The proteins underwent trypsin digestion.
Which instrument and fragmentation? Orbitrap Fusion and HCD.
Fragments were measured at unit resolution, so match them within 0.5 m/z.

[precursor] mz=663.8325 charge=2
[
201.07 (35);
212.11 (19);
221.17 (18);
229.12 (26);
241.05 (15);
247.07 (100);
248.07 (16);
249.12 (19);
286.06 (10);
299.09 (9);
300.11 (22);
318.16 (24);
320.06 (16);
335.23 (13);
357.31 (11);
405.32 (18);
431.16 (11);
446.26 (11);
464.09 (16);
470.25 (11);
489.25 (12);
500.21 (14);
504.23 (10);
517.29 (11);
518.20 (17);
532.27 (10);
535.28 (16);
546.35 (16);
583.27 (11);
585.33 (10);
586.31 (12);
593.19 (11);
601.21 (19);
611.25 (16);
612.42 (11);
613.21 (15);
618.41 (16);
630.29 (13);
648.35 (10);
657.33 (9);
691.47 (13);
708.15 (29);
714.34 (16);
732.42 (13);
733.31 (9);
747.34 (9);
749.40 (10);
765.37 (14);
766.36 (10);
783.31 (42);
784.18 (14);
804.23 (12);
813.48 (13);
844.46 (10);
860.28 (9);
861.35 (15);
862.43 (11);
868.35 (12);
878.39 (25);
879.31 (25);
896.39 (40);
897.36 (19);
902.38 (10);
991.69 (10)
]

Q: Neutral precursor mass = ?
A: It is 1325.650 Da, since (m/z − 1.00728) × 2 gives that value.

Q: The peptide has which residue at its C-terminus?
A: It is leucine or isoleucine (L/I).

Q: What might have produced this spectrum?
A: FTSQFGDLIADL - 0.99

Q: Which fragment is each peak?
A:
| m/z | ion |
|---|---|
| 221.17 | a2 |
| 229.12 | y2-H2O |
| 247.07 | y2 |
| 249.12 | b2 |
| 300.11 | y3-H2O |
| 318.16 | y3 or b3-H2O |
| 431.16 | y4 |
| 446.26 | b4-H2O |
| 464.09 | b4 |
| 583.27 | a5 |
| 593.19 | b5-H2O |
| 611.25 | b5 |
| 765.37 | b7-H2O |
| 783.31 | b7 |
| 784.18 | b7 13C |
| 878.39 | b8-H2O |
| 896.39 | b8 |
| 897.36 | b8 13C |

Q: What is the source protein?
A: T-complex protein 1 subunit gamma (CCT3, Q84WV1), residues 162 to 173 (not unique: other genes encoding it, 1).

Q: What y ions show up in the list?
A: y2 and y4.

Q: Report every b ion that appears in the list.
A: b2, b4, b5, b7 and b8.

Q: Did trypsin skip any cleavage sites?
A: None were missed.